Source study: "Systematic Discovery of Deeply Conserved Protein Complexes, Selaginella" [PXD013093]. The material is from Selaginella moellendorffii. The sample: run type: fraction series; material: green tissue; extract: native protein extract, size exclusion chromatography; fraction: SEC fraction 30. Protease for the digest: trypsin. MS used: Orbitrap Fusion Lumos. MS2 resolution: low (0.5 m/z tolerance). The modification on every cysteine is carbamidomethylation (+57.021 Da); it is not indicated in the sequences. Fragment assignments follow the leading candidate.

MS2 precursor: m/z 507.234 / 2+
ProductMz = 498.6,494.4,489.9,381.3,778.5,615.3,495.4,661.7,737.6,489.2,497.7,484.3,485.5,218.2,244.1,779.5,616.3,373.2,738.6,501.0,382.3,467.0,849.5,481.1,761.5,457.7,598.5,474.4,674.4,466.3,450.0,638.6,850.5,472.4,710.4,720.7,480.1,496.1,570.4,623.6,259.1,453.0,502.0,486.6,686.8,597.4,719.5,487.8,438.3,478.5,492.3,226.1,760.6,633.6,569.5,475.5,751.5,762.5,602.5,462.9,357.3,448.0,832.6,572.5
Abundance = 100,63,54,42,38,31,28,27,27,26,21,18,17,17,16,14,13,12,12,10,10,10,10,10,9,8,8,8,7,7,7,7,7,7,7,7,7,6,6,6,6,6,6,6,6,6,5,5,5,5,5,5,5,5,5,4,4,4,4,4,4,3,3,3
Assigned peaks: 218.2 y2+, 381.3 y3+, 494.4 y4+, 737.6 y6+, 719.5 y6-H2O+, 259.1 b2-H2O+, 373.2 b3-H2O+, 615.3 b5-H2O+, 778.5 b6-H2O+, 849.5 b7-H2O+, 498.6 p-H2O++, 382.3 y3+ isotope, 495.4 y4+ isotope, 738.6 y6+ isotope, 779.5 b6-H2O+ isotope, 850.5 b7-H2O+ isotope
Plausible peptides:
1) EM[+15.9949]NELYAK 99%
Mods: oxidation on M2
Matched intensity: 49%
Neutral mass: 1012.453 Da
Order taken from the database: E1-M2, N3-E4, A7-K8